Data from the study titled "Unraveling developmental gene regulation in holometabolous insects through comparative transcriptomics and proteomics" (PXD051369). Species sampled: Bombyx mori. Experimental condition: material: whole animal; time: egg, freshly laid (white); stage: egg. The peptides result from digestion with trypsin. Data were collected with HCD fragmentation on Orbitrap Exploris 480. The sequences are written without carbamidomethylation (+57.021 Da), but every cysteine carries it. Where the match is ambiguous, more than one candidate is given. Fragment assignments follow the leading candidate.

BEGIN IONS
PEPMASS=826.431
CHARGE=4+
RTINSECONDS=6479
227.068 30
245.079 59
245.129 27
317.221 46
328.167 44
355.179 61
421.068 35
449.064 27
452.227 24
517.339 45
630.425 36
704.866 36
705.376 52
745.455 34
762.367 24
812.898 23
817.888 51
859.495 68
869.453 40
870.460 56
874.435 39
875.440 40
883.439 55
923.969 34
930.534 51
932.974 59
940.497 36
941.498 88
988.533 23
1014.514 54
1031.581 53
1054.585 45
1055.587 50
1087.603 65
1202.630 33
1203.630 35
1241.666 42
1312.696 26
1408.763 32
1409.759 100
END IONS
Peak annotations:
m/z 317.221: y3
m/z 517.339: y5
m/z 630.425: y6
m/z 745.455: y7
m/z 859.495: y8
m/z 930.534: y9
m/z 1031.581: y10
m/z 245.079: b2
m/z 883.439: b14^2+
m/z 932.974: b15^2+
m/z 1014.514: b16^2+
m/z 227.068: b2-H2O
m/z 875.440: b8-NH3
m/z 817.888: b13-H2O^2+
m/z 923.969: b15-H2O^2+
m/z 245.129: int PF
Best hit: EDIGINLHHYHWHLVYPFTANDLSIVAK - probable
Molecular formula: C155H224N40O41; Calculated mass: 3301.6673 Da; Explained intensity: 42%; Cleavages seen: 11 of 27; Neutral mass: 3301.695 Da